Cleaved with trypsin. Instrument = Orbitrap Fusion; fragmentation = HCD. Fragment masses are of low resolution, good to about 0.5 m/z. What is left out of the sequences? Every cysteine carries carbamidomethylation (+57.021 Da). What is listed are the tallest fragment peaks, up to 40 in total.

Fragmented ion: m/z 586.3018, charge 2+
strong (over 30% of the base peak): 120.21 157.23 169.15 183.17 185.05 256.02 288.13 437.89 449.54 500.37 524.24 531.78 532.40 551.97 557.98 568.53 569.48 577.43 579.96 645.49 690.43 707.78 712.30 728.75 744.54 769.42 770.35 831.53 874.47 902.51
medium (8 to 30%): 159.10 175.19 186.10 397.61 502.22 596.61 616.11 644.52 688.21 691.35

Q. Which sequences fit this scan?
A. GDPASVLEDLR, 99%

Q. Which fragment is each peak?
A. y(1)-H2O 157.23; y(1) 175.19; y(2) 288.13; y(9)++ 500.37; y(4) 532.40; y(10)++ 557.98; precursor-H2O++ 577.43; y(5) 645.49; y(6) 744.54; b(8) 769.42; b(8) 13C 770.35; y(7) 831.53; y(8) 902.51

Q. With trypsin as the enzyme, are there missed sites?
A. It has none.

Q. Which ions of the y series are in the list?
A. y1, y2, y4, y5, y6, y7, y8, y9 and y10.

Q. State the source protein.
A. Shikimate kinase (aroK, A0A2N9ASR7), residues 254 to 264.